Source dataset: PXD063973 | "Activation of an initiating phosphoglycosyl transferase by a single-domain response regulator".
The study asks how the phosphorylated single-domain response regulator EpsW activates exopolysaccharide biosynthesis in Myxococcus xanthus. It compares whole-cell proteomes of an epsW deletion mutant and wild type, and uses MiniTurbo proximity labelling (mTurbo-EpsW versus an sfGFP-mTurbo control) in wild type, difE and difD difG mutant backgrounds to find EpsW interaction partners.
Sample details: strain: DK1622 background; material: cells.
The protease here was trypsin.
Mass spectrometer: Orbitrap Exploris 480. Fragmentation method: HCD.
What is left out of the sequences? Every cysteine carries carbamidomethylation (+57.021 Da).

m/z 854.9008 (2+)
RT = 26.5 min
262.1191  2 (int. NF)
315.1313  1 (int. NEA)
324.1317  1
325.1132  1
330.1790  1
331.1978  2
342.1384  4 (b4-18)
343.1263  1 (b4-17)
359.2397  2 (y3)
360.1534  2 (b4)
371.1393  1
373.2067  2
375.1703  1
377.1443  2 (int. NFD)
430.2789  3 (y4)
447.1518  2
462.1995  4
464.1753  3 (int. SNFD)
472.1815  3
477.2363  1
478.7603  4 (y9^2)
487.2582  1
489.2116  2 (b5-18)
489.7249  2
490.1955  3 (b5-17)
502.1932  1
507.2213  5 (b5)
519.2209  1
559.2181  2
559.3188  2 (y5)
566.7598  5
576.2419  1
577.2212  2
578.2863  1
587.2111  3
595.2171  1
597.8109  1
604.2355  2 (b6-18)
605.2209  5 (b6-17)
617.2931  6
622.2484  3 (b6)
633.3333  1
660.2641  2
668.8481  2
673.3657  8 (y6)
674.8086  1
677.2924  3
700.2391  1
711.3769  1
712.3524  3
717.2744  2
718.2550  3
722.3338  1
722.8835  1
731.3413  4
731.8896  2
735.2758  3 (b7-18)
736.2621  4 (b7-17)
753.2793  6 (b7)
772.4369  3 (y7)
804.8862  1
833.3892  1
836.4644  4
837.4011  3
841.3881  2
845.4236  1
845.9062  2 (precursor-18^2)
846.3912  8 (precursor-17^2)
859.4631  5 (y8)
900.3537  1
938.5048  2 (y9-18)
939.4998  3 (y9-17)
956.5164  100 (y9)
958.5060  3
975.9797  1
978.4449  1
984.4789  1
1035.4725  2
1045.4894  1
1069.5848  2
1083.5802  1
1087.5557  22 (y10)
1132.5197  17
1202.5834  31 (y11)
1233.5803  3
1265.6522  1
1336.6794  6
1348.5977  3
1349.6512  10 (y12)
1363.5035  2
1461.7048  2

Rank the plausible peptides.
1. GTSNFDMPSVNEALAR (prob. 0.99)

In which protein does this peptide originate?
Peptidase C39 domain-containing protein (MXAN_0115, Q1DG25), residues 135 to 150.

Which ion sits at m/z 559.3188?
m/z 559.3188 is due to y5, that is, the last 5 residues (EALAR), charge 1+.